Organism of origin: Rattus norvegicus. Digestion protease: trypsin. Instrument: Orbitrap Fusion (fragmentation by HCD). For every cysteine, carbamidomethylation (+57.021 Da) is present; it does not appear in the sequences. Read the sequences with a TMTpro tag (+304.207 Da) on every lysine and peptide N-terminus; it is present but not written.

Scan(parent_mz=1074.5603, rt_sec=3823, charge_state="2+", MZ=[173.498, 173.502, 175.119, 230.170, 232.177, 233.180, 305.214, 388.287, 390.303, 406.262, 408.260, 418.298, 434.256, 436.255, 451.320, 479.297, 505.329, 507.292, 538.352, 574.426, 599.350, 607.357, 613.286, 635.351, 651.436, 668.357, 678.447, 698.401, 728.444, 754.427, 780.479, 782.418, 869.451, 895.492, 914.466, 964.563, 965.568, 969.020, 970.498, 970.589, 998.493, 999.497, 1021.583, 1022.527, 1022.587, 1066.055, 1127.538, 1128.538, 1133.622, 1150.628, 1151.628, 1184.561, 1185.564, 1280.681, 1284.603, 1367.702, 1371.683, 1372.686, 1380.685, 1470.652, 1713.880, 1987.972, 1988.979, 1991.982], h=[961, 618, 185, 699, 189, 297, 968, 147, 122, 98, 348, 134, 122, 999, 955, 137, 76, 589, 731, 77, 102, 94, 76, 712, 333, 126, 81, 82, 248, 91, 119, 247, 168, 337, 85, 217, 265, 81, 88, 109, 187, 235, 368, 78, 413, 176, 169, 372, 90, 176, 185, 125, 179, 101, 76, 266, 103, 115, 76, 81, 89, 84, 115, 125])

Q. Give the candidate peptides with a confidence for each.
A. MAQFSEEGPSELSK 99%

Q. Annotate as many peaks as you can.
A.
- 305.214: whole tag
- 408.260: a1
- 436.255: b1
- 451.320: y1
- 479.297: a2
- 507.292: b2
- 538.352: y2
- 607.357: a3
- 635.351: b3
- 651.436: y3
- 754.427: a4
- 780.479: y4
- 782.418: b4
- 869.451: b5
- 964.563: y6
- 965.568: y6 isotope
- 970.498: a6
- 998.493: b6
- 999.497: b6 isotope
- 1021.583: y7
- 1022.587: y7 isotope
- 1066.055: precursor-NH3++
- 1127.538: b7
- 1150.628: y8
- 1151.628: y8 isotope
- 1184.561: b8
- 1185.564: b8 isotope

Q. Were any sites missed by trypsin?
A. Missed sites: 0.

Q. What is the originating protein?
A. Phosphatidylinositol transfer protein, membrane-associated 2 (Pitpnm2, A0A8I6AUE0), residues 257 to 270.

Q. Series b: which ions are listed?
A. b1, b2, b3, b4, b5, b6, b7 and b8.